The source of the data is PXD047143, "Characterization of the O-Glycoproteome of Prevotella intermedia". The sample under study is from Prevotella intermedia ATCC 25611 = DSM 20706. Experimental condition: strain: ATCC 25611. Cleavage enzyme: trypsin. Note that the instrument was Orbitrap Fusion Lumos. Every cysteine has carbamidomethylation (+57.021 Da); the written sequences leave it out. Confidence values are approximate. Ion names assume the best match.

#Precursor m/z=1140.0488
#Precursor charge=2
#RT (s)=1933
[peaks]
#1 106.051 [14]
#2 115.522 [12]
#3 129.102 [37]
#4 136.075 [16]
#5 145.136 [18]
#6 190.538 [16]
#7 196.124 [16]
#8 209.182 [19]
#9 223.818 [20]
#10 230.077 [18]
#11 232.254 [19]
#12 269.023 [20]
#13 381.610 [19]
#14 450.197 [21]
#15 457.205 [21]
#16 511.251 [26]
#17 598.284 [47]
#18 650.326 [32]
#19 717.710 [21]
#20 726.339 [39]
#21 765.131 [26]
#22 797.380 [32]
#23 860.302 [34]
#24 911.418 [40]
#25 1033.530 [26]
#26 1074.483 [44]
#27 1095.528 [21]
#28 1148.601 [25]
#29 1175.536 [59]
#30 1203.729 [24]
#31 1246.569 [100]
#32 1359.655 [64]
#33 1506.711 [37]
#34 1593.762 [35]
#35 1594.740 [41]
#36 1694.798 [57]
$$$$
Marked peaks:
| m/z | ion |
|---|---|
| 511.251 | y4 |
| 598.284 | y5 +S |
| 726.339 | y6 +Q |
| 797.380 | y7 +A |
| 911.418 | y8 +N |
| 1074.483 | y9 +Y |
| 1175.536 | y10 +T |
| 1246.569 | y11 +A |
| 1359.655 | y12 +I |
| 1506.711 | y13 +F |
| 1593.762 | y14 +S |
| 1694.798 | y15 +T |
| 457.205 | b4 |
| 1033.530 | b9 |
| 129.102 | y1-18 |
| 230.077 | internal ND |
| 450.197 | internal ATYN |
| 136.075 | imm. Y |
Matches:
1. LNDNKTSFIATYNAQSNSYK (99%)
Theoretical neutral mass: 2278.0866 Da
Mass error: -1.6 ppm
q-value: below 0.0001
Order not shown by the fragments: L1-N4, N17-K20